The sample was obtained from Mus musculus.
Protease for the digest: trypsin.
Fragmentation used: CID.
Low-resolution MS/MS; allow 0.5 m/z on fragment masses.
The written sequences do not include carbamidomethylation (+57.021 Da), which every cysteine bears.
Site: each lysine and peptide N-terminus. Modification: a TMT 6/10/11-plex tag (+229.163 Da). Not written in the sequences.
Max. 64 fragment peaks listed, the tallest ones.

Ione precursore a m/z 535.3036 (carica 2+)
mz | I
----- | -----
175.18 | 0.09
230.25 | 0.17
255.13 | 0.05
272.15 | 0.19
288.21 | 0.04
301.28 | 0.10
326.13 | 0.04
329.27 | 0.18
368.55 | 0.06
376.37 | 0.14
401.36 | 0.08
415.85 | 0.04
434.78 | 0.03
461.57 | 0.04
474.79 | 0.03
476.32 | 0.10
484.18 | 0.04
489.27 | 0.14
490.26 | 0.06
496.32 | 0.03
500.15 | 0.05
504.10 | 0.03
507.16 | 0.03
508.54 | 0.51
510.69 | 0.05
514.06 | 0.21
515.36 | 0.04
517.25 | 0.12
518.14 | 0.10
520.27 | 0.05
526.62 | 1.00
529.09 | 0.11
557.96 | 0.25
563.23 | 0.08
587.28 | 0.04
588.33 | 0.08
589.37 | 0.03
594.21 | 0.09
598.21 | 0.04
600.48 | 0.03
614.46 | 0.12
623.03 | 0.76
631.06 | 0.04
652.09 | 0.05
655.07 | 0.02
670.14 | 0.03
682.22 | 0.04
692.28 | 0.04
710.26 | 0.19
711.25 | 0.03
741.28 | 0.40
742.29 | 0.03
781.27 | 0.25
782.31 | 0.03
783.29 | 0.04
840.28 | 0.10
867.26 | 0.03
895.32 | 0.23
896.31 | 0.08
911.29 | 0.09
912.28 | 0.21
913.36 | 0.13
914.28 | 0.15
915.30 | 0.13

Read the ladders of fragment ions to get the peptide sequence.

Charge 2+ and m/z 535.3036 put the neutral mass of the precursor at 1068.593 Da.

y ladder (C-terminus first), start = water + proton (19.018):
y1 175.18: +156.16 = R
y? 507.16: +331.98 = a gap of unknown composition
y? 594.21: +87.05 = S
y? 741.28: +147.07 = F
Remainder from the last y ion to MH+: 328.32 = V with the terminal +229.16

Start at 1.007 (a proton) and follow the b series from the N-terminus:
b1 329.27: +328.26 = V with the terminal +229.16
b2 476.32: +147.05 = F
b3 563.23: +86.91 = S
b4 710.26: +147.03 = F
b5 781.27: +71.01 = A
b6 895.32: +114.05 = N
(MH+ - H2O) less the final b ion: 156.27 = R

The peptide assignment is VFSFANR, for which the calculated mass is 1068.592 Da.

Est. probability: 99%
Annotated peaks:
526.62	precursor-H2O²⁺
741.28	y6
781.27	b5
895.32	b6
710.26	b4
329.27	b1
301.28	a1
476.32	b2
594.21	y5
175.18	y1
563.23	b3
896.31	b6 13C
692.28	b4-H2O
507.16	y4
742.29	y6 13C
782.31	b5 13C
711.25	b4 13C